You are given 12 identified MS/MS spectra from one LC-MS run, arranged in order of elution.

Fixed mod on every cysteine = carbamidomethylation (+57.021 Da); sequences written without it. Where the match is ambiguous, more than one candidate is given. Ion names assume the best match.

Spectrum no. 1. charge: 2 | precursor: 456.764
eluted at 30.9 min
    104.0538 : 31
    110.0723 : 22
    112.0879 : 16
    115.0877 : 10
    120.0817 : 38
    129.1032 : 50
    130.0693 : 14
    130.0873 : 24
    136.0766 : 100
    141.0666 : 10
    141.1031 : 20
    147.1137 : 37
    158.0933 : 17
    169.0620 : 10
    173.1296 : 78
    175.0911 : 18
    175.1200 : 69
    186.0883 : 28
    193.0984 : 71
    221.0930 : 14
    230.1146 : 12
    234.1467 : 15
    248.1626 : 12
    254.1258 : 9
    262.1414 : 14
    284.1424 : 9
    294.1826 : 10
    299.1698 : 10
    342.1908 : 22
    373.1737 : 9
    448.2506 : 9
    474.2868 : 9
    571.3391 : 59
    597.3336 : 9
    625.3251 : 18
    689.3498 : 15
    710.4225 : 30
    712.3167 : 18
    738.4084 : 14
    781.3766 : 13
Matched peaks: 175.1200 y1, 571.3391 y4, 186.0883 b2, 342.1908 b3, 625.3251 b5, 158.0933 a2, 112.0879 immonium R-NH3, 738.4084 b6, 169.0620 b2-NH3, 448.2506 prec-NH3²⁺, 597.3336 a5, 474.2868 y3
Suggested sequence: ANRPWLR
Assignment confidence: confident
Molecular formula: C41H65N15O9

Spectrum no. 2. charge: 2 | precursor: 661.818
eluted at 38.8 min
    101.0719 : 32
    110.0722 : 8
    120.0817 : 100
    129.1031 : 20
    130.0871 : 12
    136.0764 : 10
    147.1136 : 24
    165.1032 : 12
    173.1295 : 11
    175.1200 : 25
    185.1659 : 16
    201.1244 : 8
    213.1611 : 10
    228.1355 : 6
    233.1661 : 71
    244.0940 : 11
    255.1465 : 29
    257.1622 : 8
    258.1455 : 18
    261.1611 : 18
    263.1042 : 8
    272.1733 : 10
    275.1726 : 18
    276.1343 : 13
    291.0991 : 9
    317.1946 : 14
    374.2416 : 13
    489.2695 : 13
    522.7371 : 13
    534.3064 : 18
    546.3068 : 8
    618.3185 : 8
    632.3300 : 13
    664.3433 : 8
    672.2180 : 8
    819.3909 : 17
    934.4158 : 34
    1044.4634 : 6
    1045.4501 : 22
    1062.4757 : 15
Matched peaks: 120.0817 immonium F, 233.1661 a2, 934.4158 y8, 101.0719 immonium Q, 147.1136 y1, 1045.4501 y9-NH3, 129.1031 y1-H2O, 261.1611 b2, 275.1726 y2, 258.1455 y2-NH3, 819.3909 y7, 1062.4757 y9, 374.2416 y3, 276.1343 int. FQ, 489.2695 y4, 522.7371 y9-H2O²⁺, 130.0871 y1-NH3, 244.0940 int. QD, 257.1622 y2-H2O, 618.3185 y5, 228.1355 int. VQ, 1044.4634 y9-H2O
Suggested sequence: LFQDSNEDVQK
Assignment confidence: confident
Molecular formula: C56H87N15O22

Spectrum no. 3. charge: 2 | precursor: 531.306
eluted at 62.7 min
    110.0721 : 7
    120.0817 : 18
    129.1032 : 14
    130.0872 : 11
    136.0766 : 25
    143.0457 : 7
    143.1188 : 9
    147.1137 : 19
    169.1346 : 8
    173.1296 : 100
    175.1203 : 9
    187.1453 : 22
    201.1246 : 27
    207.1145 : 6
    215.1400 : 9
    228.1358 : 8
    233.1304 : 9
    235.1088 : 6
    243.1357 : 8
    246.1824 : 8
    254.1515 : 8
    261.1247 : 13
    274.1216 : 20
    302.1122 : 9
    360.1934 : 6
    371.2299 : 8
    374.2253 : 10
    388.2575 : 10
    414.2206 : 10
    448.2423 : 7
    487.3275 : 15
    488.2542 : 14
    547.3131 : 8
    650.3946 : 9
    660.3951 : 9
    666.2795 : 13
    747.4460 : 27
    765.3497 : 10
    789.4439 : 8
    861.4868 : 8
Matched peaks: 173.1296 a2, 201.1246 b2, 747.4460 y6, 136.0766 immonium Y, 147.1137 y1, 487.3275 y4, 488.2542 int. LNPY, 129.1032 y1-H2O, 261.1247 int. PY, 130.0872 y1-NH3, 388.2575 y3, 374.2253 y6²⁺, 650.3946 y5, 233.1304 int. PY-CO, 371.2299 y3-NH3, 228.1358 int. LN, 861.4868 y7, 360.1934 int. PYV
Suggested sequence: SLNPYVQIK
Assignment confidence: confident
Molecular formula: C49H80N12O14

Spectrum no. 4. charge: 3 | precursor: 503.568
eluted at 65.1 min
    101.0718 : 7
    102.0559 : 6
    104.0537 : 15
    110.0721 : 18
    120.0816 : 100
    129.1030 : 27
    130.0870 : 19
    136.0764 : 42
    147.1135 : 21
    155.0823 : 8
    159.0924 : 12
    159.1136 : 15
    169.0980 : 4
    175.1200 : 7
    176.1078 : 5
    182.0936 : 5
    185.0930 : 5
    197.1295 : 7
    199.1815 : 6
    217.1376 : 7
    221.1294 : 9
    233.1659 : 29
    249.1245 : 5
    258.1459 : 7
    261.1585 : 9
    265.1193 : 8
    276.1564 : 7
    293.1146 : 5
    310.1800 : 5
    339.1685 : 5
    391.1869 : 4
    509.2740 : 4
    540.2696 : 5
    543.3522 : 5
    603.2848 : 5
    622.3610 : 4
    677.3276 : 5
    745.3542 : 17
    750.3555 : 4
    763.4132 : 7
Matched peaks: 136.0764 immonium Y, 129.1030 y1-H2O, 147.1135 y1, 130.0870 y1-NH3, 110.0721 immonium H, 104.0537 immonium M, 159.0924 immonium W, 101.0718 a1, 258.1459 y2-H2O, 276.1564 y2, 102.0559 immonium E, 677.3276 y5, 182.0936 b2-H2O, 540.2696 y4, 339.1685 y5²⁺
Suggested sequence: QAMLDSWHTYEK
Assignment confidence: probable
Molecular formula: C67H97N17O21S

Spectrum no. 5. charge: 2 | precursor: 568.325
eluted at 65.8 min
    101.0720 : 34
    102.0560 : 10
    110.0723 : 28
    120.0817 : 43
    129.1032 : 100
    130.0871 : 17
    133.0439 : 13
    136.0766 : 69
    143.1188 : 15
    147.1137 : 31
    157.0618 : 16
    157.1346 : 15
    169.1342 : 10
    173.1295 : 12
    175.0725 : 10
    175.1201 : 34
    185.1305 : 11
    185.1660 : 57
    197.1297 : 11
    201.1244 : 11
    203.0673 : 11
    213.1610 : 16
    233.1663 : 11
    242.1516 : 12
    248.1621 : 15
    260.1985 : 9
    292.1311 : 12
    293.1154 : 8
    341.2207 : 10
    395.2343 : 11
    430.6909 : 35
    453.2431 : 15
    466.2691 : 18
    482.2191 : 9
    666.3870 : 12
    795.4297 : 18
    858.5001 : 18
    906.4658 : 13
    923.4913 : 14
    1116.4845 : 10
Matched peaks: 129.1032 y1-H2O, 185.1660 a2, 120.0817 immonium F, 101.0720 immonium Q, 147.1137 y1, 466.2691 y4, 795.4297 y7, 130.0871 y1-NH3, 213.1610 b2, 248.1621 y2, 923.4913 y8, 906.4658 y8-NH3, 666.3870 y6, 395.2343 y3, 341.2207 b3, 102.0560 immonium E
Suggested sequence: VLQESIAFTK
Assignment confidence: confident
Molecular formula: C52H86N12O16

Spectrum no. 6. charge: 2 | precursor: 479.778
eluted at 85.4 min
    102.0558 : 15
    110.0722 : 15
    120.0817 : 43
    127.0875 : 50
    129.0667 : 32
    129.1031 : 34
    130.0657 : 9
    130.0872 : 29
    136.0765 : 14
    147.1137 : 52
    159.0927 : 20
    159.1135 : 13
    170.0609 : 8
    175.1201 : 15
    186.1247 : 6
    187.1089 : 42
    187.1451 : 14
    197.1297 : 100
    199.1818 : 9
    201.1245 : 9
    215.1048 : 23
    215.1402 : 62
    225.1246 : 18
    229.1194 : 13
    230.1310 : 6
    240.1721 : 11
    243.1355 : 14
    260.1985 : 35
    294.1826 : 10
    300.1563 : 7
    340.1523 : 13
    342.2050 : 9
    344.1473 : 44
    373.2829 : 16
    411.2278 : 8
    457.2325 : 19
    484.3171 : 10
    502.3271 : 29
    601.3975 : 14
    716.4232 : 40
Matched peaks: 215.1402 a2, 147.1137 y1, 344.1473 int. DVE, 716.4232 y6, 260.1985 y2, 129.1031 y1-H2O, 502.3271 y4, 130.0872 y1-NH3, 457.2325 b4, 225.1246 b2-H2O, 373.2829 y3, 102.0558 a1, 243.1355 b2, 601.3975 y5, 340.1523 b3-H2O, 484.3171 y4-H2O, 342.2050 int. VEL
Suggested sequence: EIDVELLK
Assignment confidence: confident
Molecular formula: C43H75N9O15

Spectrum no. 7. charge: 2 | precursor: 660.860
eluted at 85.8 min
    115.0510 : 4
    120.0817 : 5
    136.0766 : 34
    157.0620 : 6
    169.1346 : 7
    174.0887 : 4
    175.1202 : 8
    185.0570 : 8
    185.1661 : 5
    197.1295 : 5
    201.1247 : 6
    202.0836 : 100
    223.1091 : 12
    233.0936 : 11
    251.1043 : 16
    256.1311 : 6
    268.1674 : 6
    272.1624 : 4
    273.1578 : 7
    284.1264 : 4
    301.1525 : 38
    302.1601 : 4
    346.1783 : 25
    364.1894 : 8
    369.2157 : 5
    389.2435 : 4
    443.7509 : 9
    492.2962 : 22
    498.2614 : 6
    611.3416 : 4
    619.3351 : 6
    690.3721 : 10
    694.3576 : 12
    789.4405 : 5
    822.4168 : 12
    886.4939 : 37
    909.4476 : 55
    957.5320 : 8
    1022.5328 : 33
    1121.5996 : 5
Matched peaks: 886.4939 y8, 136.0766 immonium Y, 346.1783 b3-H2O, 251.1043 b2, 223.1091 a2, 233.0936 b2-H2O, 690.3721 y6, 443.7509 y8²⁺, 957.5320 y9, 364.1894 b3, 619.3351 y5, 498.2614 int. PVATE, 268.1674 int. APV, 369.2157 int. SLAP, 789.4405 y7, 272.1624 int. SLA, 611.3416 int. PVATEL, 389.2435 y3
Suggested sequence: YSLAPVATELEK
Assignment confidence: confident
Molecular formula: C60H97N13O20

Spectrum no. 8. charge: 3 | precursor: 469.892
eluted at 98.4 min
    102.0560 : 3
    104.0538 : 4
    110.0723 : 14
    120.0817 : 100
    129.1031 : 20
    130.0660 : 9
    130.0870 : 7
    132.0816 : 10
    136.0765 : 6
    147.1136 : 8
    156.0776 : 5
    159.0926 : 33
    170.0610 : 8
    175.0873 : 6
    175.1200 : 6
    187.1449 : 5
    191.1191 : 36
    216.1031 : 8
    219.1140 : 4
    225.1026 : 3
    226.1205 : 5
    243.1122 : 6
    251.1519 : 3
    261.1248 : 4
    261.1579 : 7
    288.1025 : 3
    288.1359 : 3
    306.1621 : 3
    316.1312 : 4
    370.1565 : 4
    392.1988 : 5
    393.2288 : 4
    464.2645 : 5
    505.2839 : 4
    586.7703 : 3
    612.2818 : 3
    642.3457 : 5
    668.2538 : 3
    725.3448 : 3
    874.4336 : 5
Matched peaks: 120.0817 immonium F, 191.1191 a2, 159.0926 immonium W, 129.1031 y1-H2O, 110.0723 immonium H, 147.1136 y1, 261.1579 y2, 130.0870 y1-NH3, 642.3457 y5, 392.1988 y3, 874.4336 y7, 370.1565 int. TMH, 219.1140 b2, 505.2839 y4, 316.1312 int. WE, 104.0538 immonium M, 251.1519 int. HL, 102.0560 immonium E, 586.7703 y9-NH3²⁺, 288.1359 int. WE-CO
Suggested sequence: AFWETMHLMNK
Assignment confidence: confident
Molecular formula: C64H94N16O16S2

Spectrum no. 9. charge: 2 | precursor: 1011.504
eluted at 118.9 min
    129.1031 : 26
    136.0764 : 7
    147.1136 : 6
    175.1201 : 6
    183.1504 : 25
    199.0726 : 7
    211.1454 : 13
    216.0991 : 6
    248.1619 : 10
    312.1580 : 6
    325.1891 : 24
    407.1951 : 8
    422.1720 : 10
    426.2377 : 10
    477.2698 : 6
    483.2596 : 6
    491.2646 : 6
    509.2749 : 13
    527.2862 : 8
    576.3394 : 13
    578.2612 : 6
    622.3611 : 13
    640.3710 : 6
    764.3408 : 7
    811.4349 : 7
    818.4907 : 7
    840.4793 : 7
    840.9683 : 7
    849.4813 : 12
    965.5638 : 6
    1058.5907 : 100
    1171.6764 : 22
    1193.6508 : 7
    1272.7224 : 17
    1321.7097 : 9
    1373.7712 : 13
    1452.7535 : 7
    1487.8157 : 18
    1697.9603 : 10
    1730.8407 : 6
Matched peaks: 1321.7097 y11, 407.1951 b3, 1193.6508 y10, 136.0764 immonium Y, 818.4907 y7, 1452.7535 y12, 175.1201 y1, 1730.8407 y14, 965.5638 y8
Suggested sequence: YKDYMQNNFAAIQFLR
Assignment confidence: probable
Molecular formula: C93H136N24O25S

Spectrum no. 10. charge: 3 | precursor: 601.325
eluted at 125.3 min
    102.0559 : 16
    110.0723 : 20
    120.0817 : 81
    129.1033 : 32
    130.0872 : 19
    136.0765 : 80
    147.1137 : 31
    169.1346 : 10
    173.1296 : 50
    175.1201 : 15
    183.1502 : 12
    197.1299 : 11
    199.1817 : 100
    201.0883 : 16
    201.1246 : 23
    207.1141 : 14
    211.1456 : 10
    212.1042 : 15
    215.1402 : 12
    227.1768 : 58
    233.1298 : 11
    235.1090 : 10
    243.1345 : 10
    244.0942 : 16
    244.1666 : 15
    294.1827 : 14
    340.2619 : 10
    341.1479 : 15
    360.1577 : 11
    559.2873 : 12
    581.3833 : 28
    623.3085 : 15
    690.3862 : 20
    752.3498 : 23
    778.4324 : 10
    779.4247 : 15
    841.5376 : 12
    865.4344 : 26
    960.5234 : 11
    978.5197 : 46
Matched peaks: 120.0817 immonium F, 129.1033 y1-H2O, 147.1137 y1, 110.0723 immonium H, 130.0872 y1-NH3, 102.0559 immonium E, 341.1479 int. PNE, 294.1827 y2, 183.1502 a2, 960.5234 y8, 211.1456 b2
Suggested sequence: LPNEIFQSHLDTLFK
Assignment confidence: probable
Molecular formula: C84H128N20O24

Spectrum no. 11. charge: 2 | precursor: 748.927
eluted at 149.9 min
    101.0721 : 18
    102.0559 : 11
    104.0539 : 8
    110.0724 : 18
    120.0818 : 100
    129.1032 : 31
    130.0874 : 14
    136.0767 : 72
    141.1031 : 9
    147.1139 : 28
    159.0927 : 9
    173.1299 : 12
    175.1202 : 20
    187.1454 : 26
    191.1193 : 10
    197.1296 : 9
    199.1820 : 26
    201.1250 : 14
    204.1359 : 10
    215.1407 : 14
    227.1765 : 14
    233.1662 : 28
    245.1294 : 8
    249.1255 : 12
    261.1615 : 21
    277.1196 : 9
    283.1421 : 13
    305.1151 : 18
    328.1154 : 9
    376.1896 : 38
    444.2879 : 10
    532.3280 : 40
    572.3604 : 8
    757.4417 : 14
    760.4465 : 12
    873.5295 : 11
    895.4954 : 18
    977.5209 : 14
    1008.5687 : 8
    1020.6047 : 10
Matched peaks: 120.0818 immonium F, 376.1896 b3, 129.1032 y1-H2O, 233.1662 a2, 147.1139 y1, 261.1615 b2, 895.4954 y9, 130.0874 y1-NH3
Suggested sequence: LFDLLGSSAFTVVK
Assignment confidence: probable
Molecular formula: C71H113N15O20

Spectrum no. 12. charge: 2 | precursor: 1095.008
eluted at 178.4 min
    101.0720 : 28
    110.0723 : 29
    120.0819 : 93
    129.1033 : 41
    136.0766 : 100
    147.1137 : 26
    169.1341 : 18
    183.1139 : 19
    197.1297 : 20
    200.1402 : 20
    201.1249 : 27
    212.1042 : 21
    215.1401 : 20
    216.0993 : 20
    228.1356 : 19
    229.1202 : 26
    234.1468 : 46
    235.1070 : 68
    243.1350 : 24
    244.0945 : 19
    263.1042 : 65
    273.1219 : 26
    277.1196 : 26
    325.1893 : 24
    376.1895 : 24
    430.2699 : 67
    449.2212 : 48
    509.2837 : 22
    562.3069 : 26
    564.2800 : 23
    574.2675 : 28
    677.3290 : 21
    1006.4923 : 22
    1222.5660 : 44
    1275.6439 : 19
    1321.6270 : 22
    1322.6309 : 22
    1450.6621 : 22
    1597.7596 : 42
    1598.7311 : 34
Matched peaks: 136.0766 immonium Y, 120.0819 immonium F, 235.1070 int. AY, 449.2212 y4, 1222.5660 y11, 1597.7596 y14, 129.1033 y1-H2O, 574.2675 b7-H2O, 201.1249 y2-NH3, 273.1219 b4, 147.1137 y1, 562.3069 y5, 229.1202 int. EV, 277.1196 int. FE, 376.1895 int. VFE, 1322.6309 y12 13C, 1321.6270 y12, 1006.4923 y9, 1450.6621 y13, 677.3290 y6, 197.1297 int. IT-H2O, 215.1401 int. IT, 216.0993 int. SGA, 200.1402 y2-H2O
Suggested sequence: GSGAYGVFEVTDDITDICAAK
Assignment confidence: confident
Molecular formula: C94H145N23O35S

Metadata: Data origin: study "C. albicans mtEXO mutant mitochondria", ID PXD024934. Sample source (organism): Candida albicans. Isolated mitochondria; filter-aided sample preparation with trypsin digestion on 30 kDa spin filters; LC-MS/MS on an LTQ Orbitrap Elite. Conditions of this sample: material: isolated mitochondria; extract: FASP trypsin digest. Cleaved with trypsin. Fragment spectra were generated by HCD and measured on LTQ Orbitrap Elite.